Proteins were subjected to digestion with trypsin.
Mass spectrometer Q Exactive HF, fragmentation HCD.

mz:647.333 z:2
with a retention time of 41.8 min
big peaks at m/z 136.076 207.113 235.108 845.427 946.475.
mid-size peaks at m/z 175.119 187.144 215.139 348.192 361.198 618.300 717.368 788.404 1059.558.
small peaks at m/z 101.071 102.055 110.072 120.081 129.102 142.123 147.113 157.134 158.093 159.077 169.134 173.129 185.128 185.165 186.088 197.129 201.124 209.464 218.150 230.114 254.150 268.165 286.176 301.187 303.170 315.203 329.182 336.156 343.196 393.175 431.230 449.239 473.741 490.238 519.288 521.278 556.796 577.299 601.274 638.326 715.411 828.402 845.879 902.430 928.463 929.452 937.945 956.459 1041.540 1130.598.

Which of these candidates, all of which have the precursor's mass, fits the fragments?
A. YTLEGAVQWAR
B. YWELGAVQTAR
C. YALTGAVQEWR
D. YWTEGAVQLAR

Chosen: C (YALTGAVQEWR). Matched b and y ions stand at 2 for A, 2 for B, 15 for C and 2 for D.

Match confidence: firm, 99%
Fragment annotation: 175.119 y1+, 361.198 y2+, 490.238 y3+, 618.300 y4+, 717.368 y5+, 788.404 y6+, 845.427 y7+, 946.475 y8+, 473.741 y8++, 1059.558 y9+, 1130.598 y10+, 235.108 b2+, 348.192 b3+, 449.239 b4+, 577.299 b6+, 158.093 y1-NH3+, 601.274 y4-NH3+, 828.402 y7-NH3+, 928.463 y8-H2O+, 929.452 y8-NH3+, 1041.540 y9-H2O+, 521.278 y9-H2O++, 556.796 y10-H2O++, 431.230 b4-H2O+, 207.113 a2+, 638.326 p-H2O++, 157.134 int AL-CO, 159.077 int TG, 185.128 int AL, 187.144 int LT-CO, 197.129 int LT-H2O, 215.139 int LT, 230.114 int TGA, 268.165 int ALT-H2O, 286.176 int ALT, 329.182 int TGAV, 343.196 int ALTG, 101.071 imm Q, 102.055 imm E, 136.076 imm Y